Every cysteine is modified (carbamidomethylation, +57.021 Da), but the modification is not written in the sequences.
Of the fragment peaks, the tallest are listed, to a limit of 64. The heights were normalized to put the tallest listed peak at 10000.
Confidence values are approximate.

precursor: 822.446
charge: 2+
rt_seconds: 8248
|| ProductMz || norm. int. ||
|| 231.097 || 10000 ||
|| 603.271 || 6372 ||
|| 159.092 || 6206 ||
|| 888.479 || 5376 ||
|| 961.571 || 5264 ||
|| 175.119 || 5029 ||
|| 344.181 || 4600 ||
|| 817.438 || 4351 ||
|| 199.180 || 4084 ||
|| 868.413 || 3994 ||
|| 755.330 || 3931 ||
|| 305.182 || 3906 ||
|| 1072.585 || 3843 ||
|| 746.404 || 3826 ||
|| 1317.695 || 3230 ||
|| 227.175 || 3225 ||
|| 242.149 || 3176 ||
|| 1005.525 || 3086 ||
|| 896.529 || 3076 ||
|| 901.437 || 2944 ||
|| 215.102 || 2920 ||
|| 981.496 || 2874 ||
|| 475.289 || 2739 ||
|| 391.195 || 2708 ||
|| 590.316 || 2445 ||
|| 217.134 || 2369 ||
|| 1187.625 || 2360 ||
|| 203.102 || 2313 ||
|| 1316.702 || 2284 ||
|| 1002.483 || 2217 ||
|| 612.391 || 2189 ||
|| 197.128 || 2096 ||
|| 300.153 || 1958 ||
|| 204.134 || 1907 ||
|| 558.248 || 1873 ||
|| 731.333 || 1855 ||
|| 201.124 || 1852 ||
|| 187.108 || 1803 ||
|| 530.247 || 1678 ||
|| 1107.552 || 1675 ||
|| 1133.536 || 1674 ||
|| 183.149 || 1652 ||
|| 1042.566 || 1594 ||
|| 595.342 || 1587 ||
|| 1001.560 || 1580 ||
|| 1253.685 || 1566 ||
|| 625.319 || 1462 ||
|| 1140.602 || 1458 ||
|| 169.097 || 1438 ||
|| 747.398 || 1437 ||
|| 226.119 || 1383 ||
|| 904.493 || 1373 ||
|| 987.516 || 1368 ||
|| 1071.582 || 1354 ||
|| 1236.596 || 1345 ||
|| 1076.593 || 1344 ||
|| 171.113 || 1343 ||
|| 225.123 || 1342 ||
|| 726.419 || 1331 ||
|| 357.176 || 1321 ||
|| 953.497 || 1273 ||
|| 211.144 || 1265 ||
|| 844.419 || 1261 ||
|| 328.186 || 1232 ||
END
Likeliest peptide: unknown
Neutral mass: 1642.877 Da

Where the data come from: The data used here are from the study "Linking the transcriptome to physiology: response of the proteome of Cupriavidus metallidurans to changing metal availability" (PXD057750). Species sampled: Cupriavidus metallidurans CH34. Sample details: medium: Tris-buffered mineral salt medium with sodium gluconate. Cleavage enzyme: trypsin. The spectra come from Orbitrap Exploris 480, and fragmentation was by HCD.